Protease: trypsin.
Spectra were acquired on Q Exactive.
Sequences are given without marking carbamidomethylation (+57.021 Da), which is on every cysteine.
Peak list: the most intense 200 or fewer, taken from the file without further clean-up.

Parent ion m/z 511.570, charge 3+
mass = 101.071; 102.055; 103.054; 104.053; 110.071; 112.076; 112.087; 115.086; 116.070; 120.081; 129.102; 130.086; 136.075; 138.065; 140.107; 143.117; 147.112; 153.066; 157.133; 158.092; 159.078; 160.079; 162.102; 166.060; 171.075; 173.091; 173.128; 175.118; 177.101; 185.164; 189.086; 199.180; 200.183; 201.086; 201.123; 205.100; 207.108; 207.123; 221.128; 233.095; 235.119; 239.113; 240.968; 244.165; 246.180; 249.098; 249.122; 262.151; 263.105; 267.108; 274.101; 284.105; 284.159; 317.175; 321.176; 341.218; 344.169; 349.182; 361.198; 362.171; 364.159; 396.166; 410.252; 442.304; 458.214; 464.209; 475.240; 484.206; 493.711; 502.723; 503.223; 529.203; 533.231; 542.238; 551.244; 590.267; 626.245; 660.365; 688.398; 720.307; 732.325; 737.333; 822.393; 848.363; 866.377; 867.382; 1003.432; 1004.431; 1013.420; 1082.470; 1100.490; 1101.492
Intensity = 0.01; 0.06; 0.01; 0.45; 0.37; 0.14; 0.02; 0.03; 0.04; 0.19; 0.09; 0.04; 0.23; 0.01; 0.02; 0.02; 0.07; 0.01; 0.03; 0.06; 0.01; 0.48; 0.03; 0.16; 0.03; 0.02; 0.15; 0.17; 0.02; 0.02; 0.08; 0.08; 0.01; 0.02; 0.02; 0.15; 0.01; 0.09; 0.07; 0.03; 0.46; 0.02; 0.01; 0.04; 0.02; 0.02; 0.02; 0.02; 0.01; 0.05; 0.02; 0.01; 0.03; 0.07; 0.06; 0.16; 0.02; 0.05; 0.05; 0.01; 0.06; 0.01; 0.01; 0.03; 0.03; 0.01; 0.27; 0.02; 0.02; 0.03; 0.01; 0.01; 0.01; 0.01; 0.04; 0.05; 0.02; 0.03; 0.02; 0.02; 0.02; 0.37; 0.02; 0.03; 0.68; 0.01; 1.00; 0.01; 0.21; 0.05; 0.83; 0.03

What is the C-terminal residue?
That is arginine (R).

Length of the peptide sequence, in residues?
12 amino acid residues.

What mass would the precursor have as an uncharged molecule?
Computed: 1531.688 Da. Method: (m/z − 1.00728) × 3.

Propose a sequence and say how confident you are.
MTSIPHEFDNWR (confidence 0.99)

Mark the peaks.
102.055  E immonium
104.053  M immonium
110.071  H immonium
112.087  R-NH3 immonium
120.081  F immonium
158.092  y1-NH3
171.075  int TS-H2O
173.128  int SI-CO
175.118  y1
189.086  int TS
201.123  int SI
205.100  a2
207.123  int PH-CO
233.095  b2
235.119  int PH
239.113  int HE-CO
249.098  int HE-H2O
267.108  int HE
344.169  y2-NH3
361.198  y2
364.159  int PHE
458.214  y3-NH3
475.240  y3
493.711  y7-NH3 2+
529.203  int HEFD
542.238  y8-NH3 2+
590.267  y4
720.307  y5-NH3
737.333  y5
848.363  y6-H2O
866.377  y6
867.382  y6 M+1
1003.432  y7
1004.431  y7 M+1
1082.470  y8-H2O
1100.490  y8
1101.492  y8 M+1

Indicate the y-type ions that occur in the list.
y1, y2, y3, y4, y5, y6, y7 and y8.